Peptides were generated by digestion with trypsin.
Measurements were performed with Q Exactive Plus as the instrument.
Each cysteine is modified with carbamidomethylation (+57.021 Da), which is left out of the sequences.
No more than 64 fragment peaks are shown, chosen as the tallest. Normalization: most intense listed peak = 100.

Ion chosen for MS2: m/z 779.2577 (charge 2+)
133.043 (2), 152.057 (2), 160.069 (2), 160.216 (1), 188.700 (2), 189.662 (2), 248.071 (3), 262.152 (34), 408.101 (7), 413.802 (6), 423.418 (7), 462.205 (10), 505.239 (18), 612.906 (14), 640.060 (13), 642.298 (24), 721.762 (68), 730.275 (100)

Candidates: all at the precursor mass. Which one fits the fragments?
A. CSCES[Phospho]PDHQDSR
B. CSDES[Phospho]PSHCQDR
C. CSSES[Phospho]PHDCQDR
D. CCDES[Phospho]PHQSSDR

Result: A, CSCES[Phospho]PDHQDSR. Looking at matched b and y ions, we get 5 for A, 1 for B, 1 for C and 0 for D.

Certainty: high
Assignments:
a1 133.04
b2 248.07
y2 262.15
b3 408.10
y8-H3PO4 2+ 462.21
y4 505.24
y5 642.30
parent-H3PO4 2+ 730.28